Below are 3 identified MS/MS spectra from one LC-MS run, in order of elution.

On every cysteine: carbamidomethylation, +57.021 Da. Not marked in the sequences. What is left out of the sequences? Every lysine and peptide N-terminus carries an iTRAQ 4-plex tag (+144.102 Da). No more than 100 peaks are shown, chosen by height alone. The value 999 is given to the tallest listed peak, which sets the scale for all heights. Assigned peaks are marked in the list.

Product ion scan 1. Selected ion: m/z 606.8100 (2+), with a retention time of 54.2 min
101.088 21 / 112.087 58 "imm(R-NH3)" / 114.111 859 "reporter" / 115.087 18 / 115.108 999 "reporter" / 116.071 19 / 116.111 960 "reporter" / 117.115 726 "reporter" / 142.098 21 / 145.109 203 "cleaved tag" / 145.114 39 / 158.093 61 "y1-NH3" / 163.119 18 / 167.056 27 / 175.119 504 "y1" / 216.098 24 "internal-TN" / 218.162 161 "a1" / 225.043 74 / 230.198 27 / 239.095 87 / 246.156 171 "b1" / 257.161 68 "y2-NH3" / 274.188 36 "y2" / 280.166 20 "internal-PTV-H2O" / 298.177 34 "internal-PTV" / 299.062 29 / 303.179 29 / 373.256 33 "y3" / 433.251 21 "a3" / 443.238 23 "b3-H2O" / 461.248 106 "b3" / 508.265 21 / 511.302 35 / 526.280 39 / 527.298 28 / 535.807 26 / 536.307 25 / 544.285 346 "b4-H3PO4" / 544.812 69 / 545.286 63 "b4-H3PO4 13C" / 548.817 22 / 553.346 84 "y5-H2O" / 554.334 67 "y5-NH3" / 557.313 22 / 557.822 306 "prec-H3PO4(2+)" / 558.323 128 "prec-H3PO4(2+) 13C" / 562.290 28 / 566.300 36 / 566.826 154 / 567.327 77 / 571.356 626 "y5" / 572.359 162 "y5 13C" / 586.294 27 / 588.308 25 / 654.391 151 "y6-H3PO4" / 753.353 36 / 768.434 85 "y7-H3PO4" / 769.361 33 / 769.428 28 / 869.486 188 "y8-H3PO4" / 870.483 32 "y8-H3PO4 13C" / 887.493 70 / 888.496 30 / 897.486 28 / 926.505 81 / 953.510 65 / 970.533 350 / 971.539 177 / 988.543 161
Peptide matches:
1) TTNT(+79.97)PTVVR (98%)
Mods: phosphorylation on T4
Calculated mass: 1211.6033 Da
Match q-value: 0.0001
Protein: Host cell factor 1 (Hcfc1, Q61191)

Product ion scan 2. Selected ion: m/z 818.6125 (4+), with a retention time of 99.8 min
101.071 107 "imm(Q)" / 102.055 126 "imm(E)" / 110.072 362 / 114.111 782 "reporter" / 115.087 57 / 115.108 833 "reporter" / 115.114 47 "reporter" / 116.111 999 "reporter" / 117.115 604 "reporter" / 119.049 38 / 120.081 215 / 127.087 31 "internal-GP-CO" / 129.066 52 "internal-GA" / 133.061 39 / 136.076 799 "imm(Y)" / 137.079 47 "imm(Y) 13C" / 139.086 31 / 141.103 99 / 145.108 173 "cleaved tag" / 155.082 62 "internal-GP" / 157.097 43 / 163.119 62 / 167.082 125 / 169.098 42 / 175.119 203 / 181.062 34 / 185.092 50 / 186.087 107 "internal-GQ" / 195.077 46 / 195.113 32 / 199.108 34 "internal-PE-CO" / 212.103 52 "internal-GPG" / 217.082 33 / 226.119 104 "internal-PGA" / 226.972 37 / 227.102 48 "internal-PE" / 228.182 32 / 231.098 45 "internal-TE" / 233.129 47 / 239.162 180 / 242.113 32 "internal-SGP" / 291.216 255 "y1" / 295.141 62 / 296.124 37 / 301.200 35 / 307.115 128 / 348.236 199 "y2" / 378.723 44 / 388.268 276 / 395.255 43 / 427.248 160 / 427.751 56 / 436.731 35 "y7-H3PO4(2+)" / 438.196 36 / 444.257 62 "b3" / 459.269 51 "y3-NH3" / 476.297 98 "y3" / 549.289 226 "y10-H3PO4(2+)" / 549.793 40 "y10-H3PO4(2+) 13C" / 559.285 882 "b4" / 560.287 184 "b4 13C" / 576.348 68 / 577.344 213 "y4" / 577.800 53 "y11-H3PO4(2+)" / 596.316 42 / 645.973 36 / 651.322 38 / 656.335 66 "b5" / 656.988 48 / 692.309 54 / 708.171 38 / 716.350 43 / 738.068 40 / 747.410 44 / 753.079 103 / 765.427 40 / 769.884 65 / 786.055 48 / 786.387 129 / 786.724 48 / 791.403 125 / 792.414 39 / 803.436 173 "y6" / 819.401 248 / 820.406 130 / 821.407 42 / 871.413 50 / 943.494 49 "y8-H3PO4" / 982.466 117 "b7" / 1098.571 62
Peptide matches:
1) LGEDPYYTENGGGQGYSSGPGAS(+79.97)PETQGK (90%)
Mods: phosphorylation on S23
Calculated mass: 3270.4234 Da
Protein: Hematopoietic progenitor cell antigen CD34 (Cd34, Q64314)

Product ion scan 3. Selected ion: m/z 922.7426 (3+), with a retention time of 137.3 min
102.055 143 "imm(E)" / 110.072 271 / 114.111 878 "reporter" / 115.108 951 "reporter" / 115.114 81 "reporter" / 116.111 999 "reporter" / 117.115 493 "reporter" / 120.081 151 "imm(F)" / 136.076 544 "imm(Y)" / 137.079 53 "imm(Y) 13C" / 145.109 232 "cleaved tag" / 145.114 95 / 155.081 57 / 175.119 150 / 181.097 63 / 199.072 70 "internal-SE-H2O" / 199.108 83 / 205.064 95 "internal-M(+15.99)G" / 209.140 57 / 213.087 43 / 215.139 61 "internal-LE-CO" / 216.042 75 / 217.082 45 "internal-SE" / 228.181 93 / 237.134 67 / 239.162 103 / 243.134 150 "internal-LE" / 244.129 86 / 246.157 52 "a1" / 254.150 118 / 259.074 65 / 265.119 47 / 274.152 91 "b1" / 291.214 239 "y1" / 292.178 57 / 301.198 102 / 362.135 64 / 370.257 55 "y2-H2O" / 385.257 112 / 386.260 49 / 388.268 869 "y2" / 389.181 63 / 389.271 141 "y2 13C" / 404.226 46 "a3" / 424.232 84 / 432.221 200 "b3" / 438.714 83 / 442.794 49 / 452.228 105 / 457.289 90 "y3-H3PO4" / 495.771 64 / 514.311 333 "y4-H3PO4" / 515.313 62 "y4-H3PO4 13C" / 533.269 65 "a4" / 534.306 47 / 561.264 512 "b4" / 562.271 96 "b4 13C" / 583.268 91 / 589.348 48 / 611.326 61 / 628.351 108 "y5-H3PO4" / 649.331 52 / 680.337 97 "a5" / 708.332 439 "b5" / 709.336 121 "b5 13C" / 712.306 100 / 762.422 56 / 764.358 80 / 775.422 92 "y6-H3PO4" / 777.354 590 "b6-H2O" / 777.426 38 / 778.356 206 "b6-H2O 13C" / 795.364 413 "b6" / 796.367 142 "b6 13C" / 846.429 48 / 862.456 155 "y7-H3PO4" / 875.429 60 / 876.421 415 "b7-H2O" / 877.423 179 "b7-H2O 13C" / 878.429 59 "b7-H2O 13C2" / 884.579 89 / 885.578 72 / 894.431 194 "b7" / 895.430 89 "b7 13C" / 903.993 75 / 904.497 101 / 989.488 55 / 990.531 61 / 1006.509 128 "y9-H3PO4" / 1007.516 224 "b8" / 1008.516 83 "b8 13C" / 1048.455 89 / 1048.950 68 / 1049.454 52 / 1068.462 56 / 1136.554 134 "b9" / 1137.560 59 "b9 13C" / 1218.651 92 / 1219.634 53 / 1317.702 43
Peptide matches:
1) ESAEFSVLEYSEM(+15.99)GSSFNGS(+79.97)PK (99%)
Mods: oxidation on M13 and phosphorylation on S20
Calculated mass: 2765.2023 Da
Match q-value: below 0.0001
Protein: Reticulon-4 (Rtn4, Q99P72)

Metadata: The sample was sourced from Mus musculus. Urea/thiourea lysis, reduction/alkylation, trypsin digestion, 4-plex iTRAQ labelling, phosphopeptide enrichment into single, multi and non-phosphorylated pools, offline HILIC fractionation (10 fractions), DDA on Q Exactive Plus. Conditions of this sample: material: primary astrocytes; extract: singly phosphorylated peptides; fraction: 2. Protease for the digest: trypsin.